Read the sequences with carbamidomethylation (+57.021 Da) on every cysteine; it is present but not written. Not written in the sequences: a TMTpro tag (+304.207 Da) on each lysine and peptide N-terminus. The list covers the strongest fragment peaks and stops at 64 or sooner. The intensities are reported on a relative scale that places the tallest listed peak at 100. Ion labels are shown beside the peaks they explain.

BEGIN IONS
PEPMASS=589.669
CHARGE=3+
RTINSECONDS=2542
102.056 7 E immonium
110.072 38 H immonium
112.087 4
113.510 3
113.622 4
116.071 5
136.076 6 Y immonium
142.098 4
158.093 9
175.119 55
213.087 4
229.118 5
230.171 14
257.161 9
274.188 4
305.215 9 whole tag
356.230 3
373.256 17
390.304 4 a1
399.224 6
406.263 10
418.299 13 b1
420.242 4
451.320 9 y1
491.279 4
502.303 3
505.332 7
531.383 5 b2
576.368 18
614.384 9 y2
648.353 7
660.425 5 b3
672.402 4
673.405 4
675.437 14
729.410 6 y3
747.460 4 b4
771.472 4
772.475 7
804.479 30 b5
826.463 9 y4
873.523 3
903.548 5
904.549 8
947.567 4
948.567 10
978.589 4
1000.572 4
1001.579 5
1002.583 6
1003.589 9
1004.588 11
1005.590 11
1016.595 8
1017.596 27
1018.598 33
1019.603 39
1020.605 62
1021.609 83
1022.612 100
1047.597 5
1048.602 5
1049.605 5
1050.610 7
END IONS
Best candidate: IIESGHPDYK (almost certain)
Chemical formula: C68[13C]14H129N15[15N]4O23; Calculated mass: 1765.9860 Da
Likely co-fragmented peptide: TVAVEVVR (2+, m/z 588.87): y1 175.12, y2 274.19, y3 373.26, b2 505.33, b3 576.37, y6 672.40, b4 675.44, y7 771.47, b6 903.55

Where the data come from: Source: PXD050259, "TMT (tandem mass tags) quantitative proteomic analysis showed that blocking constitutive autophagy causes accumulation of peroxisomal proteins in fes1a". The material is from Arabidopsis thaliana. Sample conditions: material: seedlings; medium: MS solid medium. For digestion, trypsin was used. The instrument was Q Exactive HF, and the fragmentation method was HCD.